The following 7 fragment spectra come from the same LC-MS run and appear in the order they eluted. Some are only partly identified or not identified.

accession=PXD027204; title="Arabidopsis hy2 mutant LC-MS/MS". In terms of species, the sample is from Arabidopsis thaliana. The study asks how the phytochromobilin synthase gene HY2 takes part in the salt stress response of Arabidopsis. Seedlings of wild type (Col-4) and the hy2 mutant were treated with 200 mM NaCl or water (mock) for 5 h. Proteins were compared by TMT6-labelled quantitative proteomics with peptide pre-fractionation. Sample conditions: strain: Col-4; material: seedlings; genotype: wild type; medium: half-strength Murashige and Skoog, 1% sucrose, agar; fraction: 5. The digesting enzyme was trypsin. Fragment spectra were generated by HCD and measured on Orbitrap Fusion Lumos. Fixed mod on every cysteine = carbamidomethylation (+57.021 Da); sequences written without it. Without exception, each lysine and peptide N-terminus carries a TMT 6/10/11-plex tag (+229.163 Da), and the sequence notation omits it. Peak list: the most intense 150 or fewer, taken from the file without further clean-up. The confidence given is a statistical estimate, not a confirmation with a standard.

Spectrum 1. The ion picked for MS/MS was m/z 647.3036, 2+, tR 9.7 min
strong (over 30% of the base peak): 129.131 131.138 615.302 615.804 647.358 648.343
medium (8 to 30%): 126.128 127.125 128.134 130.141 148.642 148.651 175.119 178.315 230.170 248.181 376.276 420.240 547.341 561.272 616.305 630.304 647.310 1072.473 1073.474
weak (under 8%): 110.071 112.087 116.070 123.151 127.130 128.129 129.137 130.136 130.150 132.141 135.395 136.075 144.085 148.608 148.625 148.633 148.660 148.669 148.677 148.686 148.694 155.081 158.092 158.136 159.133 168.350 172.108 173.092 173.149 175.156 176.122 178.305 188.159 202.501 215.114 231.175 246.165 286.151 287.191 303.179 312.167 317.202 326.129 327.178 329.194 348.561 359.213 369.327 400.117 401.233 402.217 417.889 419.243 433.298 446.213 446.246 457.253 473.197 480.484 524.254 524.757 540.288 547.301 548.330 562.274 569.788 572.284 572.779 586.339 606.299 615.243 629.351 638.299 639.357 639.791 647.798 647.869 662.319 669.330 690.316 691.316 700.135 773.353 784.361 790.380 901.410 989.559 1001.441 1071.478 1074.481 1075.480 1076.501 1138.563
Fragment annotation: immonium R-NH3 112.087; reporter 126.128; reporter 127.125; reporter 127.130; reporter 128.129; reporter 128.134; reporter 129.131; reporter 129.137; reporter 130.136; reporter 130.141; reporter 131.138; reporter isotope 132.141; y1-NH3 158.092; y1 175.119; y1 isotope 176.122; y2-NH3 215.114; whole tag 230.170; whole tag isotope 231.175; y3-NH3 312.167; b1 317.202; y3 329.194; b2 446.246; y4 457.253; y5-CH4SO 540.288; b3 561.272; b3 isotope 562.274; parent-CH4SO++ 615.302; parent-CH4SO++ isotope 615.804; parent-CH4SO++ 2nd isotope 616.305; parent-H2O++ 638.299; a4 662.319; y6-CH4SO 669.330; b4 690.316; b4 isotope 691.316; b5-CH4SO 773.353; y7-CH4SO 784.361; b6-CH4SO 901.410
Best match: SEDEM[Oxidation]QPGR (80%); else anything else (20%)

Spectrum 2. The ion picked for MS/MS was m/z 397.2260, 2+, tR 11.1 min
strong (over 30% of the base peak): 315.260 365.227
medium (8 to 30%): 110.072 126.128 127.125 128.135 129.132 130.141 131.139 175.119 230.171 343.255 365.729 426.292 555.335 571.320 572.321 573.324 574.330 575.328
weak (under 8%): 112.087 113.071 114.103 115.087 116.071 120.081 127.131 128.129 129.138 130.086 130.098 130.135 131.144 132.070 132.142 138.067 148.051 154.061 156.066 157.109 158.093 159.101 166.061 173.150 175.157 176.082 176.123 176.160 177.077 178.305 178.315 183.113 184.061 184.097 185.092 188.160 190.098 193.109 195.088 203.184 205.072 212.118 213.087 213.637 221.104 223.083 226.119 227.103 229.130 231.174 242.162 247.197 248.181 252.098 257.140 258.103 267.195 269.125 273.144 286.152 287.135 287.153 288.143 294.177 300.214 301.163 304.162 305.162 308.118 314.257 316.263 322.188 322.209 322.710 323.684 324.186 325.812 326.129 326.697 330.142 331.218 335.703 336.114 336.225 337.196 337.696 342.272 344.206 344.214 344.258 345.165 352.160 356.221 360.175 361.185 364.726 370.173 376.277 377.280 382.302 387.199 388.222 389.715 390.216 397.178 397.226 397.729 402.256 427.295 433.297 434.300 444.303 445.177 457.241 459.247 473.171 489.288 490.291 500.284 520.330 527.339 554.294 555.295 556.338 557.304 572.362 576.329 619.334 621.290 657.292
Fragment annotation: no ion series assigned
Best match: unassigned

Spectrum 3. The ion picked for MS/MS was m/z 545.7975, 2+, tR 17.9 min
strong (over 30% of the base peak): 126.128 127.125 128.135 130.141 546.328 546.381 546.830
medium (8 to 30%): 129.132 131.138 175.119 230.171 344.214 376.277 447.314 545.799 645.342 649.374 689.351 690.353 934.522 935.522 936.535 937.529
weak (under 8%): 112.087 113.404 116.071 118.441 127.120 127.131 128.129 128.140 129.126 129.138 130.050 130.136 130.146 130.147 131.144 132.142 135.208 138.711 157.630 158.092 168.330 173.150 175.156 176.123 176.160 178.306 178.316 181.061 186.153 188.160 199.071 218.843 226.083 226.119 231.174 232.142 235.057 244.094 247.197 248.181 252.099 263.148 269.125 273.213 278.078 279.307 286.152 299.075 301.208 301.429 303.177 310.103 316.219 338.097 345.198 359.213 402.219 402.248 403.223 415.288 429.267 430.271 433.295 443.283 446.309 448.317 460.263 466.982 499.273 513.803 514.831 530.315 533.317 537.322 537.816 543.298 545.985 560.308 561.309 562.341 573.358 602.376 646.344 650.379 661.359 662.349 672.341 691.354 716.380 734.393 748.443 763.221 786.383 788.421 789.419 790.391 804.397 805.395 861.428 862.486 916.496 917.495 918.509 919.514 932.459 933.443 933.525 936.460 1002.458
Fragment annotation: immonium R-NH3 112.087; reporter 126.128; reporter 127.120; reporter 127.125; reporter 127.131; reporter 128.129; reporter 128.135; reporter 128.140; reporter 129.126; reporter 129.132; reporter 129.138; reporter 130.136; reporter 130.141; reporter 130.146; reporter 130.147; reporter 131.138; reporter 131.144; reporter isotope 132.142; y1-NH3 158.092; y1 175.119; y1 isotope 176.123; whole tag 230.171; whole tag isotope 231.174; a1 273.213; y2-NH3 286.152; b1 301.208; y2 303.177; y3 402.248; b2 429.267; b2 isotope 430.271; parent++ 545.799; b3 560.308; a4 661.359; b4 689.351; b5 788.421; b5 isotope 789.419; y6 790.391
Best match: AQMEVQR (85%); else anything else (15%)

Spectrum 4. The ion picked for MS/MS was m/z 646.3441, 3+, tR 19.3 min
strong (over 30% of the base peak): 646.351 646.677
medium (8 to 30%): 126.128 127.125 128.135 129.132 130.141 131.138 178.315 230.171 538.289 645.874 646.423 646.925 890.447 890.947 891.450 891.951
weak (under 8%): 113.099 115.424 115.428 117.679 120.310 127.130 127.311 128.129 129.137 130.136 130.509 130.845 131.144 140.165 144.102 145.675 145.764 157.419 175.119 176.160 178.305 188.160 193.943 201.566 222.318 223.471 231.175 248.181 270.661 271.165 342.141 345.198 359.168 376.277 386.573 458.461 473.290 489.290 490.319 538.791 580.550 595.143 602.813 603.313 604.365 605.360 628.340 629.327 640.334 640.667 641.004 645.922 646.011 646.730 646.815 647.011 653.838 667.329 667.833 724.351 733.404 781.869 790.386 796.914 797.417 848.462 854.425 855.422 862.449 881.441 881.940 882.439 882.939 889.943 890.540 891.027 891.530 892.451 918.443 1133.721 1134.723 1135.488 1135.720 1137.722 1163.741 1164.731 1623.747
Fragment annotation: reporter 126.128; reporter 127.125; reporter 127.130; reporter 128.129; reporter 128.135; reporter 129.132; reporter 129.137; reporter 130.136; reporter 130.141; reporter 131.138; reporter 131.144; whole tag 230.171; whole tag isotope 231.175; b1 345.198; y1 376.277; y2-NH3 473.290; y2 490.319; b5++ 538.289; b5++ isotope 538.791; b6++ 602.813; b6++ isotope 603.313; y3 604.365; parent-H2O+++ 640.334; parent-NH3+++ 640.667; parent-NH3+++ isotope 641.004; b7++ 667.329; b7++ isotope 667.833; b8++ 724.351; y4 733.404; y9++ 796.914; y9++ isotope 797.417; y5 862.449
Best match: DKEEDEENNK (75%); else anything else (25%)

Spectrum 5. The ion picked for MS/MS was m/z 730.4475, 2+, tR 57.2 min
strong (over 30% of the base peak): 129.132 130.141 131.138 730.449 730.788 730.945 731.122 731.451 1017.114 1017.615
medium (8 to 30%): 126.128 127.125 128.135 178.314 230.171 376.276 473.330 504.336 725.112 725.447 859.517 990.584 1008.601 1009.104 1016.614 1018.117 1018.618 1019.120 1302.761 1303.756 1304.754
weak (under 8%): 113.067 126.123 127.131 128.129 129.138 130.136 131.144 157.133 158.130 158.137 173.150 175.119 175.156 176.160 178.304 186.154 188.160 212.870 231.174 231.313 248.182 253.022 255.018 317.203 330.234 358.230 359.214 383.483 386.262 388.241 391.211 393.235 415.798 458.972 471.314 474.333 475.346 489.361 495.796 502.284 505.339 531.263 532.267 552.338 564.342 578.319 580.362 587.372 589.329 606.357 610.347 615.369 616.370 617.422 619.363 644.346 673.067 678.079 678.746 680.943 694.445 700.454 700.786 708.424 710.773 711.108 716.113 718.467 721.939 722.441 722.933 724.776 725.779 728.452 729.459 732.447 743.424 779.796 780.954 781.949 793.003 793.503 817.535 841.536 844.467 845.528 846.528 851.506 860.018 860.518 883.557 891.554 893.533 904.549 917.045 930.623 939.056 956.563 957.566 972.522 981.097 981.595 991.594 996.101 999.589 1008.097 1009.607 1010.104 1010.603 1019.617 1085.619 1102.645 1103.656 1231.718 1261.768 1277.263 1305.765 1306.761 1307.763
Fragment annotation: reporter 126.123; reporter 126.128; reporter 127.125; reporter 127.131; reporter 128.129; reporter 128.135; reporter 129.132; reporter 129.138; reporter 130.136; reporter 130.141; reporter 131.138; reporter 131.144; whole tag 230.171; whole tag isotope 231.174; b1 317.203; y1 376.276; b2 388.241; b3 502.284; y2 504.336; y2 isotope 505.339; a4 587.372; b4 615.369; b4 isotope 616.370; y3 619.363; a5 700.454; parent-NH3++ 721.939; parent-NH3++ isotope 722.441; b5 728.452; b5 isotope 729.459; parent++ 730.449; b6 841.536; y5 845.528; y5 isotope 846.528; b7 956.563; b7 isotope 957.566
Best match: SANILIDQK (95%)

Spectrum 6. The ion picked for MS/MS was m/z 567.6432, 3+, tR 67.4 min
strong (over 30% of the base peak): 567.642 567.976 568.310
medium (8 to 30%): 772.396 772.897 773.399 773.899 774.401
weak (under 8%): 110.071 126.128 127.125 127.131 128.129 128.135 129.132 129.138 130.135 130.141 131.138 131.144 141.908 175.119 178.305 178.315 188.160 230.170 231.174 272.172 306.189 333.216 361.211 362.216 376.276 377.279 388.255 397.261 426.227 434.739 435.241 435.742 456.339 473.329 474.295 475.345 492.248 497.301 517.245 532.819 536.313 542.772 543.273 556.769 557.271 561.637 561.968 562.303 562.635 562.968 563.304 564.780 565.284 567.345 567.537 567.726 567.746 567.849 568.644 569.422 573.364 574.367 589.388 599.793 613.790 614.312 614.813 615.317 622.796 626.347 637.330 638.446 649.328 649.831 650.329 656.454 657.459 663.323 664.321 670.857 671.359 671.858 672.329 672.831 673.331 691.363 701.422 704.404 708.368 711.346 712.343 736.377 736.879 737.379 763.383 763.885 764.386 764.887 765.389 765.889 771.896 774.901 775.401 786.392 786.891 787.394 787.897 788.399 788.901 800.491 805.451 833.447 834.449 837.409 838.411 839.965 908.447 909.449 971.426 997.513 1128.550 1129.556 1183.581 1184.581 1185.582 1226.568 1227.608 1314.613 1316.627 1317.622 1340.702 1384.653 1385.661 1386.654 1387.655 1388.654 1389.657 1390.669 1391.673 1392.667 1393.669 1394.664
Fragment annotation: no ion series assigned
Best match: no confident match

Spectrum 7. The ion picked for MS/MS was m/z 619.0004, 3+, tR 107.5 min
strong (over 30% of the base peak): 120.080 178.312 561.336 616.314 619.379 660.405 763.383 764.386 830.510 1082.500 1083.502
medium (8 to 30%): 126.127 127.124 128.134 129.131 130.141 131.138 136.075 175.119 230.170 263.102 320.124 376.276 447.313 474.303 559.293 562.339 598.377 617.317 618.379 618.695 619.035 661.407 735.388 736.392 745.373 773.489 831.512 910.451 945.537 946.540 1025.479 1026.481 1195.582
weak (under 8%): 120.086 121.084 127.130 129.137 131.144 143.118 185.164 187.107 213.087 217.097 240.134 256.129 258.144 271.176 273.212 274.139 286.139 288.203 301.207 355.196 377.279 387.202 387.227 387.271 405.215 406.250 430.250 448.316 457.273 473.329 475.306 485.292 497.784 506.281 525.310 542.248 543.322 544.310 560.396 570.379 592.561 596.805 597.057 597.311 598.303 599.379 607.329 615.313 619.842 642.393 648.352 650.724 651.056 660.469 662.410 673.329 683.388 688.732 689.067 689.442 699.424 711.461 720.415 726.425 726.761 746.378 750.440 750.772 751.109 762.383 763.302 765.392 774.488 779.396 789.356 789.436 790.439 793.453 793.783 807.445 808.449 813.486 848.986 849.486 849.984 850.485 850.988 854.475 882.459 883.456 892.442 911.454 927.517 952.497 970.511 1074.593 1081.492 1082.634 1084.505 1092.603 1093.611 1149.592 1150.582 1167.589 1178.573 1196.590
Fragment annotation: no ion series assigned
Best match: no peptide assigned